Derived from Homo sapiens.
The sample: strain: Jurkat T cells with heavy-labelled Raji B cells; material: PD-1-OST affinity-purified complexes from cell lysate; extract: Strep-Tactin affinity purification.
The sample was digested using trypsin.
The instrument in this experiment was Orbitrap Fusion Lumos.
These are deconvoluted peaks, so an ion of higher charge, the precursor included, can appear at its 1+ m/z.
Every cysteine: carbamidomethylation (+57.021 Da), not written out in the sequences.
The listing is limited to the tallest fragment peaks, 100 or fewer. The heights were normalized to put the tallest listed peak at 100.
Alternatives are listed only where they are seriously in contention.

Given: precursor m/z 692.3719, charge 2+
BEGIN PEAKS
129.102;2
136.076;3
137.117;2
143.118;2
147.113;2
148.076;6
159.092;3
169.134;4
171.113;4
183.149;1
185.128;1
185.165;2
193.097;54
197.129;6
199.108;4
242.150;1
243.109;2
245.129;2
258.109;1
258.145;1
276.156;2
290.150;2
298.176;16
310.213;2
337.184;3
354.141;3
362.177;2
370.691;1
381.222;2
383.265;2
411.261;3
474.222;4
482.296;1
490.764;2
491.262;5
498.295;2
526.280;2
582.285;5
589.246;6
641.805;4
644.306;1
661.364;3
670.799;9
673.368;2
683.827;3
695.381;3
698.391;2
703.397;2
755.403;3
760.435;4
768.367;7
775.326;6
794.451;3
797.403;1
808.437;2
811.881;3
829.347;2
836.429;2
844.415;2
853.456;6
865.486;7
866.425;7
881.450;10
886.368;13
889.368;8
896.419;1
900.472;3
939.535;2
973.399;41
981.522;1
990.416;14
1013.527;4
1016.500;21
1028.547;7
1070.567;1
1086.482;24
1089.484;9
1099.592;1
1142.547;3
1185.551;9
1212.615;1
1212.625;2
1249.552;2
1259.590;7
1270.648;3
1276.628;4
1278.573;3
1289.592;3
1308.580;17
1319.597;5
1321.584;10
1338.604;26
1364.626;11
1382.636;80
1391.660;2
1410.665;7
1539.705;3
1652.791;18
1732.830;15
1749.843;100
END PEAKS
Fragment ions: 381.222 y3 | 695.381 y6 | 794.451 y7 | 865.486 y8 | 1028.547 y9 | 1099.592 y10 | 1270.648 y12 | 171.113 b2 | 137.117 y1-18 | 143.118 a2 | 136.076 immonium Y
Candidate peptides:
#1 IGNAYAVLSNPEK[Label:13C(6)15N(2)] (prob. 80%)